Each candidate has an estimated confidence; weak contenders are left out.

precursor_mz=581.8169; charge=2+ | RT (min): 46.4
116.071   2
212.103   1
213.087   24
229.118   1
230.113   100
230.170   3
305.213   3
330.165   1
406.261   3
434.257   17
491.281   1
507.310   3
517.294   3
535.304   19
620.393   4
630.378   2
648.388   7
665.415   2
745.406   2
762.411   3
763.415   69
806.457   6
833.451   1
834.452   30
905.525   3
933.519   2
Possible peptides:
1. (+304.21)-ETIDAVPN (99%)
Mods: a TMTpro tag on the N-terminus
Formula: C44[13C]7H84N10[15N]2O18
Monoisotopic mass: 1161.6202 Da
Explained intensity: 96%
Backbone bonds with an ion: 6 of 7
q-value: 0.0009
Taxon: Homo sapiens
Residues whose order the peaks leave open: P7-N8
Identified fragments:
116.071   2 "?"
212.103   1 "y2-H2O"
213.087   24 "y2-NH3"
229.118   1 "int. ID"
230.113   100 "y2"
230.170   3 "?"
305.213   3 "intact tag"
330.165   1 "int. TID"
406.261   3 "a1"
434.257   17 "b1"
491.281   1 "?"
507.310   3 "a2"
517.294   3 "b2-H2O"
535.304   19 "b2"
620.393   4 "a3"
630.378   2 "b3-H2O"
648.388   7 "b3"
665.415   2 "?"
745.406   2 "b4-H2O"
762.411   3 "?"
763.415   69 "b4"
806.457   6 "a5"
833.451   1 "?"
834.452   30 "b5"
905.525   3 "a6"
933.519   2 "b6"

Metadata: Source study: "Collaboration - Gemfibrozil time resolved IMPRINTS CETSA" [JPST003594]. The sample originates from Homo sapiens. Sample conditions: strain: PC3; fraction: 18. Protein cleavage by trypsin. Fragment spectra were generated by HCD and measured on Q Exactive.